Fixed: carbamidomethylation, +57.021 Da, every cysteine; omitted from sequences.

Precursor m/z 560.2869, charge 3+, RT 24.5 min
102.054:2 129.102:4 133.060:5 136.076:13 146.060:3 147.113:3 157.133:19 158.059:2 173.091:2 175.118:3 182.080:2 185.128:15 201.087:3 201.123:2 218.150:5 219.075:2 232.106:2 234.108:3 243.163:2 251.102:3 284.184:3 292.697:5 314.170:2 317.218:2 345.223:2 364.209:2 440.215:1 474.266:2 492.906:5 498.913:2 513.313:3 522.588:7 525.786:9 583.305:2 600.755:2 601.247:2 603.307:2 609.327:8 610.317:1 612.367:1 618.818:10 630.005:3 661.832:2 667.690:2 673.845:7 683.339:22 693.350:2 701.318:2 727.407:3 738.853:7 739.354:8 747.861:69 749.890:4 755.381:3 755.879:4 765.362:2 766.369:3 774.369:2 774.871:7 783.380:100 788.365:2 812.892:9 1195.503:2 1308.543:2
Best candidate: IAEEADRKYEEVAR
Confidence in the match: 99%
Not ruled out: n/a
Elemental formula: C71H115N21O26
Mass error: +4.0 ppm
Share of listed intensity explained: 72%
Labelled peaks: 783.380 y13²⁺, 747.861 y12²⁺, 683.339 y11²⁺, 157.133 a2, 185.128 b2, 136.076 Y immonium, 618.818 y10²⁺, 525.786 y8²⁺, 739.354 y12-NH3²⁺, 738.853 y12-H2O²⁺, 774.871 y13-NH3²⁺, 522.588 y13³⁺, 766.369 y6, 175.118 y1, 201.087 int AE, 583.305 y9²⁺, 774.369 y13-H2O²⁺, 603.307 y5, 314.170 b3, 474.266 y4, 102.054 E immonium, 173.091 int AE-CO, 345.223 y3

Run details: The sample was prepared from Homo sapiens. The peptide ions were fragmented by HCD.